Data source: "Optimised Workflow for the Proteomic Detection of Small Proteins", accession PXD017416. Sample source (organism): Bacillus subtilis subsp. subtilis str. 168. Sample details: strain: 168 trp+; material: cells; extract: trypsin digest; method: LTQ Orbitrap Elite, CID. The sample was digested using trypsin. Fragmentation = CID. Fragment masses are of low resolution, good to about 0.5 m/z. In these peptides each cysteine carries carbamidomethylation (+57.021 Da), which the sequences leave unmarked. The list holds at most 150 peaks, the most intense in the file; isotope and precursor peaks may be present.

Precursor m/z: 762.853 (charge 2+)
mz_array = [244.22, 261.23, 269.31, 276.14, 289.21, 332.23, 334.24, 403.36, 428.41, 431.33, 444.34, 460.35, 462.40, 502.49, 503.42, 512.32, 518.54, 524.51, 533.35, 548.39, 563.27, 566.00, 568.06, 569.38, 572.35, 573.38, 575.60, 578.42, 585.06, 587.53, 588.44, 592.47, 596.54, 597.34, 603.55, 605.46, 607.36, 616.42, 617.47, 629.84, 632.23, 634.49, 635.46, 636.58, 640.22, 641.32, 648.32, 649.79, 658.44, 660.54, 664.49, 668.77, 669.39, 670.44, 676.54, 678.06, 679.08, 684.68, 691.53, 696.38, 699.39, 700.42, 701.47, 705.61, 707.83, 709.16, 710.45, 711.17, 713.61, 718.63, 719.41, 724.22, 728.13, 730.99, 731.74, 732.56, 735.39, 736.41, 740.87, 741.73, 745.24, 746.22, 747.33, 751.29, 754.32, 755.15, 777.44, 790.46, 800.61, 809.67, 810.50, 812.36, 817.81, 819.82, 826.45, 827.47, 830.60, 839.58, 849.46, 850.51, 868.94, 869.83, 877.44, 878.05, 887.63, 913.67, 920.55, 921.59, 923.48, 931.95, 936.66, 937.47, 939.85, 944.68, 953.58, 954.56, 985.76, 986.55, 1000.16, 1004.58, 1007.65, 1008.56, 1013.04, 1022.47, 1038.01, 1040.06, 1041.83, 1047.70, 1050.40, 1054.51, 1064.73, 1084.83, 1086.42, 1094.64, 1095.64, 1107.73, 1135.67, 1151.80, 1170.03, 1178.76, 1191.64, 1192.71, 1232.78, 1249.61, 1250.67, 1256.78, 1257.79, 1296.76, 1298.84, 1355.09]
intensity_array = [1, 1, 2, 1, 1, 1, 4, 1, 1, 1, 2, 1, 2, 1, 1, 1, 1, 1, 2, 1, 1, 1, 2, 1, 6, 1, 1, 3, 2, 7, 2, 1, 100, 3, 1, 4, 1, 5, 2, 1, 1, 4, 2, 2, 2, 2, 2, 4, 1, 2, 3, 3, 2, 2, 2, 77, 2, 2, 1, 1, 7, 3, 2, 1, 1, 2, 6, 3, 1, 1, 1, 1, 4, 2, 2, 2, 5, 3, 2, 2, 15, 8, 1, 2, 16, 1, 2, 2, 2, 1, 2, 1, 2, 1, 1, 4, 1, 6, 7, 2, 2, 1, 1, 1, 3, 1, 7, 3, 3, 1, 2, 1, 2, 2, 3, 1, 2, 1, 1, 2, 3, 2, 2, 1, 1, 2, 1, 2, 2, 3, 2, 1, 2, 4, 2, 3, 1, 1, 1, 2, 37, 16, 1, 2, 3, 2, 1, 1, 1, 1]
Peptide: GIYPSSANYSTDLH
ID confidence: 99%
PTMs: none | Monoisotopic mass: 1523.6892 Da | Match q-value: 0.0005 | Termini: one end was not made by the enzyme
Fragment matches: b3 (334.24); y5 (572.35); y5+i (573.38); y11^2 (596.54); b6 (605.46); b7 (676.54); y12^2 (678.06); y6 (735.39); y7 (849.46); y7+i (850.51); y8 (920.55); y8+i (921.59); b9 (953.58); b9+i (954.56); y9 (1007.65); y9+i (1008.56); y10 (1094.64); y10+i (1095.64); y11 (1191.64); y11+i (1192.71)